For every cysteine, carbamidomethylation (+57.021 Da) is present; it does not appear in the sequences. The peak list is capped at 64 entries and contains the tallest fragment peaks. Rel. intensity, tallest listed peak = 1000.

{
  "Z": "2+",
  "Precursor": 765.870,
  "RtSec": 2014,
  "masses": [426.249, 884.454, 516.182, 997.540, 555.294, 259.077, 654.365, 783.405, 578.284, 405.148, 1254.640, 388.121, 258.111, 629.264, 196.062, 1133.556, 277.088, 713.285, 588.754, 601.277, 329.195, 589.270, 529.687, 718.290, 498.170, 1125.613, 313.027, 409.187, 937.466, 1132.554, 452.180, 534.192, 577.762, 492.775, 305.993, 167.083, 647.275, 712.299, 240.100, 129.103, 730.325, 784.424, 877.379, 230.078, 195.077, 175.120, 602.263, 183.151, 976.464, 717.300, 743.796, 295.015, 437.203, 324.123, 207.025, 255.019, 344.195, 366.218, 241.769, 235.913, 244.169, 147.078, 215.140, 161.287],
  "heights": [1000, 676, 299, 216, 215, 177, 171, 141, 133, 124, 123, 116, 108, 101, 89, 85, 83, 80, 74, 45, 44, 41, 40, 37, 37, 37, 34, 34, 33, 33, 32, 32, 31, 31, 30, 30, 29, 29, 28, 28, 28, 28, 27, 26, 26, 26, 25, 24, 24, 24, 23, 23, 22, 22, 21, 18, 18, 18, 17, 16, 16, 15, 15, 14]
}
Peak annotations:
  426.249 y4
  884.454 y8
  997.540 y9
  555.294 y5
  259.077 int EM[Oxidation]-18
  654.365 y6
  783.405 y7
  277.088 int EM[Oxidation]
  329.195 y3
  175.120 y1
  976.464 b8
  215.140 int IT
Ranking:
#1 KEM[Oxidation]EITEVEPPGR (90%)
Mods: oxidation on M3 | Theoretical neutral mass: 1529.7396 Da | Backbone bonds with an ion: 8 of 12 | Protein: Bromodomain-containing protein 7 (BRD7, Q9NPI1) | Residues: 497-509 | Measured neutral mass: 1529.725 Da | Stretches of unproven order: K1-E4, P11-G12

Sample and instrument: The material is from Homo sapiens. These are HCD spectra.